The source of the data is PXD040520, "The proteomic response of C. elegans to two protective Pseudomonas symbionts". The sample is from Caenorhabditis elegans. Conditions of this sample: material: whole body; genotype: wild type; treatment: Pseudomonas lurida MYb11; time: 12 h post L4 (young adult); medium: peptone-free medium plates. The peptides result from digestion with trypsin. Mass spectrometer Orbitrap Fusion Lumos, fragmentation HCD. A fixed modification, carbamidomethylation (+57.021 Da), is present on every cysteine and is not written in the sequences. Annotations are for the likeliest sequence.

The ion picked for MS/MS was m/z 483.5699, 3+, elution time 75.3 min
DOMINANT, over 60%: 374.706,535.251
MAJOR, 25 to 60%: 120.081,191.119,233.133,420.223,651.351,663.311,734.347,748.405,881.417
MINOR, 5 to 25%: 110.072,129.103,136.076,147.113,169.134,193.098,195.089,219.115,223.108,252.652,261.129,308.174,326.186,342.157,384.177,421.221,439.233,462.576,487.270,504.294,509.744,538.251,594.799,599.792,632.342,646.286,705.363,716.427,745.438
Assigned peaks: 420.223 is y4, 535.251 is y5 +N[Deamidated], 663.311 is y6 +Q, 734.347 is y7 +A, 881.417 is y8 +F, 509.744 is y9^2+ +H, 538.251 is y10^2+ +G, 594.799 is y11^2+ +L, 261.129 is b2 +M[Oxidation]L, 646.286 is y6-NH3, 504.294 is b5-CH4SO, 233.133 is a2, 191.119 is int(FA-CO), 195.089 is int(GH), 219.115 is int(FA), 308.174 is int(LGH), 342.157 is int(GHF), 110.072 is Imm-H, 120.081 is Imm-F
Proposed sequence: M[Oxidation]LLGHFAQN[Deamidated]GTSR, 99%
Elemental formula: C61H97N19O20S | Theoretical neutral mass: 1447.6878 Da | Precursor error: +0.0 ppm | Intensity explained: 56% | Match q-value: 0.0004 | Observed mass: 1447.688 Da